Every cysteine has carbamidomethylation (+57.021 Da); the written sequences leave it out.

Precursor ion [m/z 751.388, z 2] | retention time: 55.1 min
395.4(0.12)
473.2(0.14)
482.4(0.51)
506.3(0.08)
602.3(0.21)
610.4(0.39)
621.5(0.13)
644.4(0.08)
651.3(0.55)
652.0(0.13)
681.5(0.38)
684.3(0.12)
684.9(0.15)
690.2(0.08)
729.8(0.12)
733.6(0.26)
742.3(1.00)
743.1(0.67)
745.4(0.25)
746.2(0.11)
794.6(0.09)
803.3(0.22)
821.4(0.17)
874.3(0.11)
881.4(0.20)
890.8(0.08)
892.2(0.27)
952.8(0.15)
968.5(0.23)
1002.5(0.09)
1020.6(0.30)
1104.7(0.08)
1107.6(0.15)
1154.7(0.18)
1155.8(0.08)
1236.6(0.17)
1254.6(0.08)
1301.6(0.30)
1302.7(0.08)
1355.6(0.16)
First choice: TVFWSSLAQSFTK
Posterior probability: 0.99
Modifications: none | Matched intensity: 64% | Order taken from the database: T1-V2
What each peak is: 395.4 (y3), 482.4 (y4), 506.3 (a4), 610.4 (y5), 621.5 (b5), 651.3 (y11 2+), 681.5 (y6), 690.2 (b6-H2O), 742.3 (precursor-H2O 2+), 794.6 (y7), 821.4 (b7), 881.4 (y8), 968.5 (y9), 1002.5 (b9-H2O), 1020.6 (b9), 1107.6 (b10), 1154.7 (y10), 1155.8 (y10 isotope), 1236.6 (b11-H2O), 1254.6 (b11), 1301.6 (y11), 1302.7 (y11 isotope), 1355.6 (b12)

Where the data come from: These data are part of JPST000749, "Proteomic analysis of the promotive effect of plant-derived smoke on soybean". Sample conditions: organism: Glycine max (soybean). The digestion used trypsin. Data acquired on LTQ Orbitrap. The fragment scans are low resolution (about ±0.5 m/z).